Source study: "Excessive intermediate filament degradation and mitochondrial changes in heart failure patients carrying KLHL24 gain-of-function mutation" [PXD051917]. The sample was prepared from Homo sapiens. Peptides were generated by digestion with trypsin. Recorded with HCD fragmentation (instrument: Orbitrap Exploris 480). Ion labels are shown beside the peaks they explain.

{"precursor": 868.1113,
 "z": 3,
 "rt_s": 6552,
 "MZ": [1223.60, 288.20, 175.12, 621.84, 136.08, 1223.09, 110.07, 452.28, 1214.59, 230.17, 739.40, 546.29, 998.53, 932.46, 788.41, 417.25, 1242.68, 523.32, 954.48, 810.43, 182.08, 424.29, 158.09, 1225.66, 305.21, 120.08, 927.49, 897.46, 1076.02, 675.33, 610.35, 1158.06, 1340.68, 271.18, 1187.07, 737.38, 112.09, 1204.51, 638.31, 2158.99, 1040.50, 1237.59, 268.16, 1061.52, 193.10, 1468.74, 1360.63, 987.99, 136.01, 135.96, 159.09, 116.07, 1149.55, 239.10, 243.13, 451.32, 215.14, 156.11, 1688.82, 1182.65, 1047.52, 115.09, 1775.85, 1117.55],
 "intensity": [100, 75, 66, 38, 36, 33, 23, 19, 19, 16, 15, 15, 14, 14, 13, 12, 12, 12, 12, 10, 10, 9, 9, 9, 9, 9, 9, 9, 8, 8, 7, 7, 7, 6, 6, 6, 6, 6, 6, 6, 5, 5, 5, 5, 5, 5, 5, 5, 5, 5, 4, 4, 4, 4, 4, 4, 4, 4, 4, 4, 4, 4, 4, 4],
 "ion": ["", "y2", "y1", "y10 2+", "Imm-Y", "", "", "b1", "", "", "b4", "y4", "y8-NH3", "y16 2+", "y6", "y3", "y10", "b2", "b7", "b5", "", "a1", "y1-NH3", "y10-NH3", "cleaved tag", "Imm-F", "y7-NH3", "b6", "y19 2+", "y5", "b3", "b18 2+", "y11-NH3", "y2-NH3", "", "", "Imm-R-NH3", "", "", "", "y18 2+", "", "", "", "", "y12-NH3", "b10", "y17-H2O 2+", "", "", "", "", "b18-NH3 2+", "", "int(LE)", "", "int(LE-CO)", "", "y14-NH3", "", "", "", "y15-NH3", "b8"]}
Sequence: [TMTpro]-FASEASGYQDNIARLEEEIR [99%]
Chemical formula: C106[13C]7H177N29[15N]2O39 | Calculated monoisotopic mass: 2601.2995 Da | Mass error: +4.8 ppm | Explained intensity: 64% | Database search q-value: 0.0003 | Protein match: Desmin (DES, P17661) | Protein positions: 356-375 | Protein's organism: Homo sapiens | Observed mass: 2601.312 Da | Order not fixed by the main ion series: Q9-D10, N11-R14